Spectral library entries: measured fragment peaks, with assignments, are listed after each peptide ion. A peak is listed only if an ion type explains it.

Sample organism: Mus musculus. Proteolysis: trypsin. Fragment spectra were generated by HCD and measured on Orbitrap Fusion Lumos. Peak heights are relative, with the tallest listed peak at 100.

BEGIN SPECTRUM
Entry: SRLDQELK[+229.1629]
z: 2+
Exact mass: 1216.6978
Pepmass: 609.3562
- 227.114 ... 57% b2-NH3
- 230.170 ... 31% tag ion
- 244.140 ... 13% b2
- 340.198 ... 8% b3-NH3
- 357.225 ... 4% b3
- 376.276 ... 47% y1
- 455.225 ... 9% b4-NH3
- 472.252 ... 100% b4
- 489.360 ... 47% y2
- 557.327 ... 12% y7-NH3 2+
- 583.283 ... 4% b5-NH3
- 600.311 ... 7% b5
- 600.351 ... 6% p-H2O 2+
- 600.393 ... 5% y3-H2O
- 618.403 ... 31% y3
- 701.358 ... 11% a6
- 712.326 ... 5% b6-NH3
- 728.450 ... 9% y4-H2O
- 729.353 ... 26% b6
- 729.434 ... 27% y4-NH3
- 746.461 ... 60% y4
- 814.442 ... 8% a7
- 842.437 ... 12% b7
- 844.462 ... 5% y5-NH3
- 861.488 ... 38% y5
- 974.572 ... 30% y6
END SPECTRUM
Assignment confidence: firm